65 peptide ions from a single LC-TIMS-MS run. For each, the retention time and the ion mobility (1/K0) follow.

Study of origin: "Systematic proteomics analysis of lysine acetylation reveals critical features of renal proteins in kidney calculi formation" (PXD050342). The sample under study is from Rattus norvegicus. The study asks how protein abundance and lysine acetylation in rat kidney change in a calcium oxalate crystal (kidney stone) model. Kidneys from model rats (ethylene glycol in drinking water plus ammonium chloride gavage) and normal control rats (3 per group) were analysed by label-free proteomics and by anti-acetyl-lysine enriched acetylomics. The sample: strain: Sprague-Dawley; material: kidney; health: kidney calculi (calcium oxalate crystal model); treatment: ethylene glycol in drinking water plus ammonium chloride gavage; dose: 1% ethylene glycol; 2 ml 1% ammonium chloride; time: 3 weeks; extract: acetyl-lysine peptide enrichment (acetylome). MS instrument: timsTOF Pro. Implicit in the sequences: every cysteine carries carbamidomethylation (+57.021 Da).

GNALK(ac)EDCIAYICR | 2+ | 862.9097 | 36.0 min | 1.087
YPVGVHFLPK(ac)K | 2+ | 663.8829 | 32.3 min | 1.020
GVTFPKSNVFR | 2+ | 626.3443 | 39.7 min | 0.937
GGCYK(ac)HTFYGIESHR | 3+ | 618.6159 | 20.3 min | 0.871
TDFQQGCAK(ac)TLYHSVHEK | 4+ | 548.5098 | 22.1 min | 0.830
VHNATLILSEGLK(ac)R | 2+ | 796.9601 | 33.2 min | 1.086
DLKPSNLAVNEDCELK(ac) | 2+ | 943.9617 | 35.5 min | 1.143
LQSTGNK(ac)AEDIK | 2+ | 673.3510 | 14.5 min | 0.985
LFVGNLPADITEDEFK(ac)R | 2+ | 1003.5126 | 51.3 min | 1.195
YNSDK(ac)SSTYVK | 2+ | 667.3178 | 12.3 min | 0.977
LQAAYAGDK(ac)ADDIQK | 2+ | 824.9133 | 21.8 min | 1.085
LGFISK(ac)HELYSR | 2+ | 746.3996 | 33.8 min | 1.077
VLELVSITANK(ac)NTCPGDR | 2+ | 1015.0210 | 42.1 min | 1.186
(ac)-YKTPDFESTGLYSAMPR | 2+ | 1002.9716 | 44.5 min | 1.180
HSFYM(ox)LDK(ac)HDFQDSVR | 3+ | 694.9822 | 31.8 min | 0.931
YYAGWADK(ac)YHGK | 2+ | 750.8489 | 23.7 min | 1.053
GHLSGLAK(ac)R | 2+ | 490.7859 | 10.4 min | 0.858
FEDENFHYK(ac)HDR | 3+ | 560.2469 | 14.3 min | 0.839
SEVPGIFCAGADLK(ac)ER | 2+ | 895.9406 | 44.4 min | 1.112
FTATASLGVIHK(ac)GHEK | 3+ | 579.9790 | 23.7 min | 0.898
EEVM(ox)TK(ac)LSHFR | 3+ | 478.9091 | 24.4 min | 0.803
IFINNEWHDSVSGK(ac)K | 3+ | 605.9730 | 29.4 min | 0.843
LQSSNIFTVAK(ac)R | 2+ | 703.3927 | 35.5 min | 1.007
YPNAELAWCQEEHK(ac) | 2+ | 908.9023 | 33.5 min | 1.130
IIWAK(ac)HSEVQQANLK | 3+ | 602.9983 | 26.7 min | 0.899
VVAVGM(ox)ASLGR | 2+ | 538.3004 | 27.7 min | 0.885
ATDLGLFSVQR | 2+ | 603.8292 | 42.0 min | 0.939
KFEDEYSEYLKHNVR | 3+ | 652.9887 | 23.3 min | 0.908
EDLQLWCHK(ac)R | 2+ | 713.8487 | 27.2 min | 1.035
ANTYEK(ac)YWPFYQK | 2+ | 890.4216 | 47.1 min | 1.111
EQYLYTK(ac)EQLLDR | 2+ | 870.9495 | 42.4 min | 1.123
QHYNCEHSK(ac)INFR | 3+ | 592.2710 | 13.6 min | 0.853
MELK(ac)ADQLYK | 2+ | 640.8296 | 31.2 min | 0.975
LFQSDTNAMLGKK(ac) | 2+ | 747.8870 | 31.7 min | 1.035
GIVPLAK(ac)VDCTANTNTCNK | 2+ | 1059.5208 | 36.2 min | 1.220
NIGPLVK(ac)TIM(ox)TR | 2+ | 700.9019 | 37.6 min | 0.997
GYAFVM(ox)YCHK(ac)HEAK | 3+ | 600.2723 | 17.2 min | 0.840
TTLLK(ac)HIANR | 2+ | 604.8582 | 20.8 min | 0.971
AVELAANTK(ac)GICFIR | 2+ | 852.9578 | 45.1 min | 1.101
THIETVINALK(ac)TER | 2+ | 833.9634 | 38.7 min | 1.109
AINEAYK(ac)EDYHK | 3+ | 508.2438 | 13.9 min | 0.808
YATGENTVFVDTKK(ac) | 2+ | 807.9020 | 26.8 min | 1.067
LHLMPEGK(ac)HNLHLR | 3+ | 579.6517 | 22.6 min | 0.904
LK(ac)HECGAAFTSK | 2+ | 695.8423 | 10.6 min | 1.005
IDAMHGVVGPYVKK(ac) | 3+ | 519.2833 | 29.4 min | 0.853
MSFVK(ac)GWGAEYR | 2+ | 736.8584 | 42.2 min | 1.006
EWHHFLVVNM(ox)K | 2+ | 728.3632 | 23.4 min | 1.036
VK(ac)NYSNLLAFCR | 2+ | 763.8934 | 43.5 min | 1.054
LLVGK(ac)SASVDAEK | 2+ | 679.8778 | 24.8 min | 0.998
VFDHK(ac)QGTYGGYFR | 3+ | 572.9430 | 27.2 min | 0.849
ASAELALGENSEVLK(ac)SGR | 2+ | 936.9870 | 35.1 min | 1.159
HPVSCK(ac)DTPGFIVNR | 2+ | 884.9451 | 25.2 min | 1.108
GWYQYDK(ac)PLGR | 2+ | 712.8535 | 34.9 min | 1.009
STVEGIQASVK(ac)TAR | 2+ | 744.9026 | 24.0 min | 1.008
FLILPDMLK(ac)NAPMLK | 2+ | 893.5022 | 56.1 min | 1.156
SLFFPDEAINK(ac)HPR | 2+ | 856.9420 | 39.6 min | 1.159
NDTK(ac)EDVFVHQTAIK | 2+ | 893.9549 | 27.7 min | 1.134
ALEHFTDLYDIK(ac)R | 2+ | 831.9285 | 39.9 min | 1.108
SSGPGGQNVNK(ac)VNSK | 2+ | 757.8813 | 8.9 min | 1.015
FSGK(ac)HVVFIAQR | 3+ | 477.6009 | 28.4 min | 0.785
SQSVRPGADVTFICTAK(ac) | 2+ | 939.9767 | 35.8 min | 1.155
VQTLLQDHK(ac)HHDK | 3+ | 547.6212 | 8.8 min | 0.800
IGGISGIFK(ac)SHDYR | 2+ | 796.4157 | 35.8 min | 1.151
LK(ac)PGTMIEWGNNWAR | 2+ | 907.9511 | 48.2 min | 1.122
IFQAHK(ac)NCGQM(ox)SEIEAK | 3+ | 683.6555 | 15.0 min | 0.886